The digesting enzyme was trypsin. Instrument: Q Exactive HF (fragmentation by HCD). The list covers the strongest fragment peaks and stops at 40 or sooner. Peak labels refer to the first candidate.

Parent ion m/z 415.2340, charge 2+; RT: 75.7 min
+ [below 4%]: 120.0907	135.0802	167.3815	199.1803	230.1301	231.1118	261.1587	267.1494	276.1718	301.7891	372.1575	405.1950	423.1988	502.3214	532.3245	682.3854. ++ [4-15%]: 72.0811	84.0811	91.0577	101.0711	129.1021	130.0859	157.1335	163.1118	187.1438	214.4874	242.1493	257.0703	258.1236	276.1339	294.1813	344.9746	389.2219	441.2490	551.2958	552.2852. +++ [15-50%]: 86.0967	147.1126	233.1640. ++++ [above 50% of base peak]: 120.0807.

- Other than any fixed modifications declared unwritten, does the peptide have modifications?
  No, nothing to report.

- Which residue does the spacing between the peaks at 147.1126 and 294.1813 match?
  Gap: 147.0687 | Match: phenylalanine (F) | Residue mass: 147.0684

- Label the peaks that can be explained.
  147.11 y1 +K, 294.18 y2 +F, 441.25 y3 +F, 242.15 b3 +GIA, 389.22 b4 +F, 129.10 y1-H2O, 130.09 y1-NH3, 276.17 y2-H2O, 84.08 immonium K-NH3, 86.10 immonium L/I, 120.08 immonium F

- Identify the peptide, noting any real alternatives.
  GIAFFFK
P(correct): 0.90

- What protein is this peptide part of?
  Matrix metalloproteinase-20 (Mmp20, P57748, Mus musculus), residues 356 to 362.

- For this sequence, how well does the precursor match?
  We calculate m/z 415.2340, so the error is 0.0 ppm.

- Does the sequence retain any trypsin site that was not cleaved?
  There are none.